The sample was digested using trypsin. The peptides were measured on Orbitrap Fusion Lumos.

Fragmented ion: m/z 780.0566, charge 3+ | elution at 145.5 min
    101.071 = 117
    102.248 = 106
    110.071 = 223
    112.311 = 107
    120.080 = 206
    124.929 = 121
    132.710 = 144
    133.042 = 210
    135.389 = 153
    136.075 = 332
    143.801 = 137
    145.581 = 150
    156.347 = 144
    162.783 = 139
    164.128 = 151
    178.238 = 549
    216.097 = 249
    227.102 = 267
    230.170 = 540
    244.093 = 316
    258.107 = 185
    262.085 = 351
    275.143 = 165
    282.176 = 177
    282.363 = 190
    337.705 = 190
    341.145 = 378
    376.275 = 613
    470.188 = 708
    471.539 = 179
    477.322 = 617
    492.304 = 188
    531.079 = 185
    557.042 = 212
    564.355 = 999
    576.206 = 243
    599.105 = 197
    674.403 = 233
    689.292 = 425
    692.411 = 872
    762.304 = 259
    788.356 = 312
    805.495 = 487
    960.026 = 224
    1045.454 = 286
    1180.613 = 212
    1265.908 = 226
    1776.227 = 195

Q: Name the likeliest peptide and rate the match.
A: NM[Oxidation]ADQIVQEIC[Carbamidomethyl]SQIQSTK[TMT6plex]
Match probability: 0.99
Other contenders: n/a

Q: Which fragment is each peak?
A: 376.28 is y1+ | 477.32 is y2+ | 564.36 is y3+ | 692.41 is y4+ | 805.50 is y5+ | 1180.61 is y8+ | 262.09 is b2+ | 576.21 is b5+ | 689.29 is b6+ | 788.36 is b7+ | 1045.45 is b9+ | 674.40 is y4-H2O+ | 337.71 is y4-H2O++ | 216.10 is internal-SQ | 244.09 is internal-DQ | 258.11 is internal-QE | 101.07 is immonium Q | 133.04 is immonium C(cam) | 230.17 is cleaved tag

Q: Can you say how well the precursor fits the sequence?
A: Using the theoretical m/z of 780.0575, one obtains an error of -1.2 ppm.

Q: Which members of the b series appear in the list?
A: b2, b5, b6, b7 and b9.

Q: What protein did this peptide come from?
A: Transketolase (TKT, A0ABI7YVR3), residues 328 to 345.

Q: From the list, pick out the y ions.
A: y1, y2, y3, y4, y5 and y8.